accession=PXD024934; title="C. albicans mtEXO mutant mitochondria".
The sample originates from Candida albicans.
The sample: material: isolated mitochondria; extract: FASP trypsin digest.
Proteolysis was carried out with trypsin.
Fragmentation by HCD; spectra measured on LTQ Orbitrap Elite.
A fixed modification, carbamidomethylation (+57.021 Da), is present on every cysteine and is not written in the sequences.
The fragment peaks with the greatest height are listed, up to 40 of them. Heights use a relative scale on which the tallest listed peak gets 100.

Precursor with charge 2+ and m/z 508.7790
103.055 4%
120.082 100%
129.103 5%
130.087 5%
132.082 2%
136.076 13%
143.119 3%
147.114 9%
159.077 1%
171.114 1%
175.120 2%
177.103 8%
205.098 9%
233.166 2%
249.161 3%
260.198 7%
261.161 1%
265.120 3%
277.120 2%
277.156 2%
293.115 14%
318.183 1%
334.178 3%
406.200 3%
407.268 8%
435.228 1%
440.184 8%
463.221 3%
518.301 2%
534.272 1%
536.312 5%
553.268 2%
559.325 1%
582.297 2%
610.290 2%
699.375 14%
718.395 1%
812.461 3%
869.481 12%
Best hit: FGIYEFLK
Estimated confidence: 99%
Theoretical neutral mass: 1015.5379 Da
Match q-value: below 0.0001
Protein: Mitochondrial thiamine pyrophosphate carrier 1 (CAALFM_C603390WA, A0A1D8PQ62)
Position in protein: 81-88
Annotated peaks:
120.082: Imm-F
293.115: internal-YE
699.375: y5
136.076: Imm-Y
869.481: y7
147.114: y1
205.098: b2
407.268: y3
440.184: internal-YEF
177.103: a2
260.198: y2
130.087: y1-NH3
129.103: y1-H2O
536.312: y4
812.461: y6
463.221: internal-GIYE
143.119: internal-GI-CO
406.200: internal-IYE
249.161: internal-IY-CO
334.178: internal-GIY
265.120: internal-YE-CO
277.120: internal-EF
233.166: internal-FL-CO
277.156: internal-IY
610.290: b5
582.297: a5
553.268: internal-IYEF
518.301: y4-H2O
318.183: b3
261.161: internal-FL
171.114: internal-GI